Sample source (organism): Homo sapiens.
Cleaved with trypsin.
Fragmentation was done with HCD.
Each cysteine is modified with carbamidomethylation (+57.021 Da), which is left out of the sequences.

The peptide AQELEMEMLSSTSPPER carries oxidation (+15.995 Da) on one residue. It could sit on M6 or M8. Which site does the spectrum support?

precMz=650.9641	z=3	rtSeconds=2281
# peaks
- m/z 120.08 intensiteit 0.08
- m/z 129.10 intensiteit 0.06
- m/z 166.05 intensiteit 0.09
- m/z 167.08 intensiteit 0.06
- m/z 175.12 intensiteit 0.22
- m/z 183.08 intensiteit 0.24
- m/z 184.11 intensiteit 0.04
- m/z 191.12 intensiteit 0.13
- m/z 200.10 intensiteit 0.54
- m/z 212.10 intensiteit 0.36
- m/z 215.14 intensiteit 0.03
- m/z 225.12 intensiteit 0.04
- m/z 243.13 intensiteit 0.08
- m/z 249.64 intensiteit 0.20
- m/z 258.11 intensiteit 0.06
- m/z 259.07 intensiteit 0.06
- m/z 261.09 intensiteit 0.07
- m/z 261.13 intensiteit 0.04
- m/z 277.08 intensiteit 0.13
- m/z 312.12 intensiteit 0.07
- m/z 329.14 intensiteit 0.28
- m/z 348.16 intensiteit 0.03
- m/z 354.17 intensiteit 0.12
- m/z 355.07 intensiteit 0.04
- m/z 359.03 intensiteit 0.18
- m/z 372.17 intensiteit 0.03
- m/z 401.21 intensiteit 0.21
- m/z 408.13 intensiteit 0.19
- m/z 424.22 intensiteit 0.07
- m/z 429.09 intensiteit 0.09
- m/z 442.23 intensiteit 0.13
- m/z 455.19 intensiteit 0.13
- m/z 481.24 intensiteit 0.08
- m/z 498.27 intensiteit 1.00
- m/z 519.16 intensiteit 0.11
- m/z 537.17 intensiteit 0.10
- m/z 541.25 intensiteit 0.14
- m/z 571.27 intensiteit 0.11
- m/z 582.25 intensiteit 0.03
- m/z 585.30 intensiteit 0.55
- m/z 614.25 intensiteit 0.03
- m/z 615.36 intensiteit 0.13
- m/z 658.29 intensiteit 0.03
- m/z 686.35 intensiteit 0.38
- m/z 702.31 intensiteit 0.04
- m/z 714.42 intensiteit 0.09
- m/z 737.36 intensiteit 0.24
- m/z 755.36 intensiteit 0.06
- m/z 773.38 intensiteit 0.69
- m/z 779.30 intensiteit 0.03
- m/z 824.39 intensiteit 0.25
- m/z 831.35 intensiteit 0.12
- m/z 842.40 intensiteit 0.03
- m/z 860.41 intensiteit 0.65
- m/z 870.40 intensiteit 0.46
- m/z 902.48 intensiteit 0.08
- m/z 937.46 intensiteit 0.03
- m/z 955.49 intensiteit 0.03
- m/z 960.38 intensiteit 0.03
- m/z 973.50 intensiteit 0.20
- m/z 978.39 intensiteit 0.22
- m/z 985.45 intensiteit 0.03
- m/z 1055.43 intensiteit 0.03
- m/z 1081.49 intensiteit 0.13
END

Supporting ion data: b6 at 702.31 and b7 at 831.35. Fit: M8, not M6. The modification is assigned to M8: AQELEMEM(+15.99)LSSTSPPER.

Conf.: high
What each peak is: 175.12 = y1, 183.08 = b2-NH3, 200.10 = b2, 215.14 = EL-CO internal, 225.12 = EL-H2O internal, 243.13 = EL internal, 249.64 = y4^2, 258.11 = QE internal, 259.07 = EM(+15.99)-H2O internal, 261.09 = EM internal, 261.13 = M(+15.99)L internal, 277.08 = EM(+15.99) internal, 312.12 = b3-NH3, 329.14 = b3, 348.16 = M(+15.99)LS internal, 401.21 = y3, 408.13 = MEM(+15.99) internal, 424.22 = b4-H2O, 442.23 = b4, 481.24 = y4-NH3, 498.27 = y4, 537.17 = EMEM(+15.99) internal, 571.27 = b5, 585.30 = y5, 686.35 = y6, 702.31 = b6, 773.38 = y7, 831.35 = b7, 842.40 = y8-H2O, 860.41 = y8, 955.49 = y9-H2O, 960.38 = b8-H2O, 973.50 = y9, 978.39 = b8